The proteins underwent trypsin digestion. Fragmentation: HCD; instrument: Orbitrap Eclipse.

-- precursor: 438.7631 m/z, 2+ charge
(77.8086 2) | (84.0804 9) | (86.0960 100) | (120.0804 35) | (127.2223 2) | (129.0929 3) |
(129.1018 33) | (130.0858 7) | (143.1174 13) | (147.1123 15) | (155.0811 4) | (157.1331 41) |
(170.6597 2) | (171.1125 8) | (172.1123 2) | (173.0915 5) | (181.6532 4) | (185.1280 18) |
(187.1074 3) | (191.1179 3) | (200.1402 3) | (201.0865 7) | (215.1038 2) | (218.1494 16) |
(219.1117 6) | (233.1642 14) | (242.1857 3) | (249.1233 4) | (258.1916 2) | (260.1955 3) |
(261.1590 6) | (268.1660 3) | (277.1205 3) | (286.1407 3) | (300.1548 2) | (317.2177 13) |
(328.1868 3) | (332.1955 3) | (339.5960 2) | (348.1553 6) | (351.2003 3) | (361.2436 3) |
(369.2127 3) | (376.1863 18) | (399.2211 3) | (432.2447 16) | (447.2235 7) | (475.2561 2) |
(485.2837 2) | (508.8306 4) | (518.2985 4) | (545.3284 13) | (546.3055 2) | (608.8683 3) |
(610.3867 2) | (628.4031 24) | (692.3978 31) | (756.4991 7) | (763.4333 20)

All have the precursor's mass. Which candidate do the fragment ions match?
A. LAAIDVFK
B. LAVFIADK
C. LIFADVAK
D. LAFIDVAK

Option D: LAFIDVAK. Compare the matched b and y ions: 4 for A, 4 for B, 5 for C and 9 for D.

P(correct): 0.99
Ion assignments: 84.08 (imm K-NH3), 86.10 (imm L/I), 120.08 (imm F), 129.10 (y1-H2O), 130.09 (y1-NH3), 147.11 (y1), 157.13 (a2), 185.13 (b2), 187.11 (internal DV-CO), 191.12 (internal AF-CO), 200.14 (y2-H2O), 215.10 (internal DV), 218.15 (y2), 219.11 (internal AF), 233.16 (internal FI-CO), 261.16 (internal FI), 286.14 (internal DVA), 317.22 (y3), 328.19 (internal IDV), 332.20 (b3), 376.19 (internal FID), 399.22 (internal IDVA), 432.24 (y4), 475.26 (internal FIDV), 545.33 (y5), 692.40 (y6), 763.43 (y7)
Looks chimeric with: VAEFLKPGITLK, charge 3, m/z 439.27; its peaks: 171.11 (b2), 260.20 (y2), 300.15 (b3), 361.24 (y3), 447.22 (b4), 628.40 (y6), 756.50 (y7)